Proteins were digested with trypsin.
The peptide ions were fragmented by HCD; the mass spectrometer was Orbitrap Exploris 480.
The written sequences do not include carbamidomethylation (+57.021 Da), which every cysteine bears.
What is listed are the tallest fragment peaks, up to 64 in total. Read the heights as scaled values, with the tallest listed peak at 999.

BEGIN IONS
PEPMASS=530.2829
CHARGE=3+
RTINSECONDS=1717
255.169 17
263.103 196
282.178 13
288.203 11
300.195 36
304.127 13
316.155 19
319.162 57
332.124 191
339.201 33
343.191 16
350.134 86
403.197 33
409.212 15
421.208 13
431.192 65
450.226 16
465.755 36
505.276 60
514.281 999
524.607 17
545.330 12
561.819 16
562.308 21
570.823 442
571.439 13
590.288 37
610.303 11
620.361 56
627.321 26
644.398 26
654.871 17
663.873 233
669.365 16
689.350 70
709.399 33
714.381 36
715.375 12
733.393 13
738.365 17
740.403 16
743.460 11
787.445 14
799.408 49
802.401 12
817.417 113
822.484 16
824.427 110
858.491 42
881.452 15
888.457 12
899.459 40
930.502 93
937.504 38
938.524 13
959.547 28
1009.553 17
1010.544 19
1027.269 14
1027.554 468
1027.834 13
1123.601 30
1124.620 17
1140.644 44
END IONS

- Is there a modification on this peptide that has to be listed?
  None.

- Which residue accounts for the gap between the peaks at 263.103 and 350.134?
  They sit 87.031 apart, and that matches serine (S) (residue mass 87.032).

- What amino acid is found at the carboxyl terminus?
  Lysine, symbol K.

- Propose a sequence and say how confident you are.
  * DFSVLPLQVRDDGK (very high)

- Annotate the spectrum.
  y3+	319.162
y5+	590.288
y7+	817.417
y7++	409.212
y8+	930.502
y8++	465.755
y9+	1027.554
y9++	514.281
y10+	1140.644
y10++	570.823
y11++	620.361
y12++	663.873
b2+	263.103
b3+	350.134
y7-H2O+	799.408
y9-H2O+	1009.553
y9-H2O++	505.276
y10-H2O++	561.819
y10-NH3++	562.308
y12-H2O++	654.871
b3-H2O+	332.124
b4-H2O+	431.192
p-NH3+++	524.607
int(SVL)	300.195
int(PLQ)	339.201
int(PLQVRD)	709.399
Probably co-isolated: VTDVVGDLLK/2 at m/z 529.81, with y5+ 545.330, y6+ 644.398, y8+ 858.491, y9+ 959.547